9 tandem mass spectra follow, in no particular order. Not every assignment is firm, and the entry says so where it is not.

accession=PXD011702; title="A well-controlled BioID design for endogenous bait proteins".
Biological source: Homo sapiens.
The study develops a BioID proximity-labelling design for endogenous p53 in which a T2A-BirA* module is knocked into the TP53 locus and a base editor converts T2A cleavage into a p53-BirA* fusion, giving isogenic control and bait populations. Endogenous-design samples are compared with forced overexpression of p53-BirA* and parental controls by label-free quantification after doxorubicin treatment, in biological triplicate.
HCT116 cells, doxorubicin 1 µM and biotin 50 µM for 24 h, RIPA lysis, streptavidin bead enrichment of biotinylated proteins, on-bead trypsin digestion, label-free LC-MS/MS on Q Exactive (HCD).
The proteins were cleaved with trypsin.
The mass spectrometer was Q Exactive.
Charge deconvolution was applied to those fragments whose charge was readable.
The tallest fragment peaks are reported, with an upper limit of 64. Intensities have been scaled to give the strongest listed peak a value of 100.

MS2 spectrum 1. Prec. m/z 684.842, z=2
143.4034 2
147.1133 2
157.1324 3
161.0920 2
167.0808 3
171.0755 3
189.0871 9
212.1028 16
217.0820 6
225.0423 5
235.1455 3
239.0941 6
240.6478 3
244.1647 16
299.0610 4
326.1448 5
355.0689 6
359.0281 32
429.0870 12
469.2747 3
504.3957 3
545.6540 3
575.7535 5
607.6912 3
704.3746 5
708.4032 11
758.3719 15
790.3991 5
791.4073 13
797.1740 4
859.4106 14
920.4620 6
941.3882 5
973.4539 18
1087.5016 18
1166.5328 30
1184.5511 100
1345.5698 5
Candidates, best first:
  ALPNNTS(+27.99)SSPQPK [30%]
  ALPNNTSS(+27.99)SPQPK [30%]
  ALPNNTSSS(+27.99)PQPK [30%]
Positional isomers that this scan does not fully resolve.
Peak identities, taking the likeliest candidate: 147.1133 = y1; 244.1647 = y2; 469.2747 = y4; 758.3719 = y7; 859.4106 = y8; 973.4539 = y9; 1087.5016 = y10; 1184.5511 = y11; 1166.5328 = y11-18; 157.1324 = a2; 189.0871 = int TS(+27.99)-28; 212.1028 = int PN; 217.0820 = int TS(+27.99); 326.1448 = int PNN

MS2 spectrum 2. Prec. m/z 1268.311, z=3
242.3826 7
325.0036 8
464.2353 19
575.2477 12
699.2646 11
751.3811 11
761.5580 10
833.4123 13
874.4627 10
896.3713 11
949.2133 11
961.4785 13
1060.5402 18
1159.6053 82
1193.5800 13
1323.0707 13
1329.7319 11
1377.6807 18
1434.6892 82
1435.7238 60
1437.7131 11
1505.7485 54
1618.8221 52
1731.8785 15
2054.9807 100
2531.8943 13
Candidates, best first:
  VGASNYLQQVVSTFSDM(+15.99)NIILAGGQVDNLSSLTSEK isolated at M+1 [85%]
Modified residues: oxidation on M17 | Share of listed intensity explained: 55% | Backbone bonds with an ion: 10 of 35 | Order not fixed by the main ion series: V1-Q8, S12-I20, G24-L29, S30-L32, T33-K36
Peak identities: 464.2353 = y4; 751.3811 = y7; 1377.6807 = y13; 1434.6892 = y14; 1505.7485 = y15; 1618.8221 = y16; 833.4123 = b8; 961.4785 = b9; 1060.5402 = b10; 1159.6053 = b11; 575.2477 = b6-17

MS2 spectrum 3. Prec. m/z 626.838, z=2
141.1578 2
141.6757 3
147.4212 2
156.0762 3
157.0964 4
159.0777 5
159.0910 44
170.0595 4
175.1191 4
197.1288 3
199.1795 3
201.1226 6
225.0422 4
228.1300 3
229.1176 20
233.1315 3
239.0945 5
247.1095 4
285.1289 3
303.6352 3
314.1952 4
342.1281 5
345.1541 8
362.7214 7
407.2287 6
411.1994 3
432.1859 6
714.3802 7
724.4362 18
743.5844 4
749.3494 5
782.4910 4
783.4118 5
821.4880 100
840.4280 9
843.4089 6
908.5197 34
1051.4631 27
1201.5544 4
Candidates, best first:
  SAWSPPPIEIR [99%]
Modified residues: none | Share of listed intensity explained: 59% | Backbone bonds with an ion: 6 of 10 | Specificity: one end was not made by the enzyme | Order not fixed by the main ion series: S1-A2, P7-I10
Peak identities: 175.1191 = y1; 314.1952 = y5^2; 724.4362 = y6; 362.7214 = y6^2; 821.4880 = y7; 908.5197 = y8; 159.0777 = b2; 345.1541 = b3; 432.1859 = b4; 159.0910 = immonium W

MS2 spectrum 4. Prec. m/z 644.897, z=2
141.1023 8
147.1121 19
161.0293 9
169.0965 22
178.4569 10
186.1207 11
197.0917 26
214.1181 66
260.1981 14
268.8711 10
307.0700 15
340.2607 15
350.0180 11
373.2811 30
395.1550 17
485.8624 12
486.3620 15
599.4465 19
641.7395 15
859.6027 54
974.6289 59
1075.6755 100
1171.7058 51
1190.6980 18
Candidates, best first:
  VNTDFLLILLK [99%]
Modified residues: none | Share of listed intensity explained: 76% | Backbone bonds with an ion: 8 of 10 | Specificity: one end was not made by the enzyme | Order not fixed by the main ion series: V1-N2, F5-L6
Peak identities: 147.1121 = y1; 260.1981 = y2; 373.2811 = y3; 486.3620 = y4; 599.4465 = y5; 859.6027 = y7; 974.6289 = y8; 1075.6755 = y9; 214.1181 = b2; 1171.7058 = y10-18; 197.0917 = b2-17; 186.1207 = a2; 340.2607 = int LLI

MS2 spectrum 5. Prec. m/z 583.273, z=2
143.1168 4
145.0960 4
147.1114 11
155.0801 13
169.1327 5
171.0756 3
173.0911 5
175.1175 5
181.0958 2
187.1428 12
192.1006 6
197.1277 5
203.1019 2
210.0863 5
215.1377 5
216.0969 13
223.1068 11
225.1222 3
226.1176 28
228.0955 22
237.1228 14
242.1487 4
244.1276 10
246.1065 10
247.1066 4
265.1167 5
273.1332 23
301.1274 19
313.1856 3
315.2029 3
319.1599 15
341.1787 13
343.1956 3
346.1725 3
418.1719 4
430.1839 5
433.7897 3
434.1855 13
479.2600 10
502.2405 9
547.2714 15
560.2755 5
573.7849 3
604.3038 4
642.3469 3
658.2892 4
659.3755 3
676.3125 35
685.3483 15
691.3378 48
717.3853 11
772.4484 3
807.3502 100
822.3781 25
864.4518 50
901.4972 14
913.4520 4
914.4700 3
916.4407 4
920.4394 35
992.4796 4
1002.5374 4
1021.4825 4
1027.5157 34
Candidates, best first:
  GSTLMEIDGDK [99%]
Modified residues: none | Share of listed intensity explained: 38% | Backbone bonds with an ion: 8 of 10 | Specificity: one end was not made by the enzyme | Order not fixed by the main ion series: G1-S2, G9-D10
Peak identities: 147.1114 = y1; 319.1599 = y3; 434.1855 = y4; 547.2714 = y5; 676.3125 = y6; 807.3502 = y7; 920.4394 = y8; 1021.4825 = y9; 246.1065 = b3; 244.1276 = y2-18; 502.2405 = y9-18^2; 228.0955 = b3-18; 341.1787 = b4-18

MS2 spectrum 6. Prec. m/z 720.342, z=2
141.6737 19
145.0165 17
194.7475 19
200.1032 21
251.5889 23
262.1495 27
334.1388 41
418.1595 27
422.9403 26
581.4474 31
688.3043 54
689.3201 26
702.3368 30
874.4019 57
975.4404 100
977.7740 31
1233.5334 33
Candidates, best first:
  YSTLTSVSSHDSR [90%]
Modified residues: none | Share of listed intensity explained: 48% | Backbone bonds with an ion: 4 of 12 | Specificity: one end was not made by the enzyme | Order not fixed by the main ion series: Y1-L4, S6-V7, S8-D11, S12-R13
Peak identities: 262.1495 = y2; 688.3043 = y6; 874.4019 = y8; 975.4404 = y9; 334.1388 = b3-18

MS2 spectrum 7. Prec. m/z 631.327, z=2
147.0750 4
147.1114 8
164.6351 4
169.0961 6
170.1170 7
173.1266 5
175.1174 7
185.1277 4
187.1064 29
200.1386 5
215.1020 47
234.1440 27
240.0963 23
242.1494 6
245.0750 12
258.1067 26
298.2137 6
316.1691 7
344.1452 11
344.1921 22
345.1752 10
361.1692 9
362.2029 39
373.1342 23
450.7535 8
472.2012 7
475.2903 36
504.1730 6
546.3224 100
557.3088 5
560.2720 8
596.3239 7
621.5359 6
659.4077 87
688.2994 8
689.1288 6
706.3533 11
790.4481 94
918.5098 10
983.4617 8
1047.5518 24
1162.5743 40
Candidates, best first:
  VDEQMLAIQSK [99%]
Modified residues: none | Share of listed intensity explained: 87% | Backbone bonds with an ion: 10 of 10 | Specificity: one end was not made by the enzyme | Order not fixed by the main ion series: none
Peak identities: 147.1114 = y1; 234.1440 = y2; 362.2029 = y3; 475.2903 = y4; 546.3224 = y5; 659.4077 = y6; 790.4481 = y7; 918.5098 = y8; 1047.5518 = y9; 1162.5743 = y10; 215.1020 = b2; 344.1452 = b3; 472.2012 = b4; 344.1921 = y3-18; 345.1752 = y3-17; 450.7535 = y8-18^2; 187.1064 = a2; 185.1277 = int LA; 240.0963 = int EQ-18; 242.1494 = int IQ; 245.0750 = int DE; 258.1067 = int EQ; 298.2137 = int LAI; 316.1691 = int MLA; 373.1342 = int DEQ; 504.1730 = int DEQM

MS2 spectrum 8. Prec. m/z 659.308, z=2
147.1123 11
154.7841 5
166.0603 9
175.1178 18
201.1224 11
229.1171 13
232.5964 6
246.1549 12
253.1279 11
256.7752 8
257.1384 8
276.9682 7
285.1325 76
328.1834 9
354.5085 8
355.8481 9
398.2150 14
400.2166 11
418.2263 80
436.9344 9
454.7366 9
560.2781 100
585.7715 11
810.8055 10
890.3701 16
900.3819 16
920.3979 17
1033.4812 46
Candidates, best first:
  FHLNESGDPSSK [90%]
Modified residues: none | Share of listed intensity explained: 52% | Backbone bonds with an ion: 5 of 11 | Specificity: one end was not made by the enzyme | Order not fixed by the main ion series: N4-D8, P9-S11
Peak identities: 147.1123 = y1; 418.2263 = y4; 920.3979 = y9; 1033.4812 = y10; 585.7715 = y11^2; 285.1325 = b2; 398.2150 = b3; 900.3819 = b8; 400.2166 = y4-18; 257.1384 = a2

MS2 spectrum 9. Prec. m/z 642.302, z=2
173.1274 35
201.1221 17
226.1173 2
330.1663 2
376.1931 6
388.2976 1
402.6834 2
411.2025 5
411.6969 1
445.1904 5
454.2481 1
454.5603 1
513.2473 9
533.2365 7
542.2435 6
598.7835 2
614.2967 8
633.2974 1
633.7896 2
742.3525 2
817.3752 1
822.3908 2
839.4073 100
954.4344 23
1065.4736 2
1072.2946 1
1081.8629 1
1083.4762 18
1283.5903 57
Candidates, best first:
  SLEDPQTHSNR [99%]
Modified residues: none | Share of listed intensity explained: 97% | Backbone bonds with an ion: 8 of 10 | Specificity: one end was not made by the enzyme | Order not fixed by the main ion series: S9-R11
Peak identities: 376.1931 = y3; 513.2473 = y4; 614.2967 = y5; 742.3525 = y6; 839.4073 = y7; 954.4344 = y8; 1083.4762 = y9; 598.7835 = y10^2; 201.1221 = b2; 330.1663 = b3; 445.1904 = b4; 542.2435 = b5; 411.2025 = y7-18^2; 411.6969 = y7-17^2; 1065.4736 = y9-18; 533.2365 = y9-18^2; 173.1274 = a2; 633.2974 = precursor-18^2; 633.7896 = precursor-17^2; 1283.5903 = precursor; 226.1173 = int PQ